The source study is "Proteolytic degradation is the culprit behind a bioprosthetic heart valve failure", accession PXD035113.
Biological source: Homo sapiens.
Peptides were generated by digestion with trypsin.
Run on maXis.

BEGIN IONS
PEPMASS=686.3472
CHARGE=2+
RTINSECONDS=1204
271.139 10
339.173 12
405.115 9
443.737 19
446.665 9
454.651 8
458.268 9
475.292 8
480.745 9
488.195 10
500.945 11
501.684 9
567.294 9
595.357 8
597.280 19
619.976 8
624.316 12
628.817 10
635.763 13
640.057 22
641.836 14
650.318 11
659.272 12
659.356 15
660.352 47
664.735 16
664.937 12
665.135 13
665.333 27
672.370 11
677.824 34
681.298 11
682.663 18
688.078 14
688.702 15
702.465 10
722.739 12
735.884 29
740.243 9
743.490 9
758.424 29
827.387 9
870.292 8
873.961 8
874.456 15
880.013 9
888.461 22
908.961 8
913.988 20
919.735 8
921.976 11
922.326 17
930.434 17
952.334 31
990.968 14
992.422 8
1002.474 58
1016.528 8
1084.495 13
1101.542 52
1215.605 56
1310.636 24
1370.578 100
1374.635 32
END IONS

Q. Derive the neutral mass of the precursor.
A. A neutral mass of 1370.680 Da follows from (m/z − 1.00728) × 2.

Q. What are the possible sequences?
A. (+57.02)-VNVDEVGGEALGR
Confidence: fairly confident

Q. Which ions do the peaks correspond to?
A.
659.356 → y7
758.424 → y8
1002.474 → y10
1101.542 → y11
1215.605 → y12
271.139 → b2
827.387 → b8
677.824 → precursor-NH3^2

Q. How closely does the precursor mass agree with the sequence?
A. Calculated m/z: 686.3468; error: +0.6 ppm.

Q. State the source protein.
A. Hemoglobin subunit beta (HBB, P68871), residues 19 to 31.

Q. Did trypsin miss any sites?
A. The peptide contains none.

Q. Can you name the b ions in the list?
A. b2 and b8.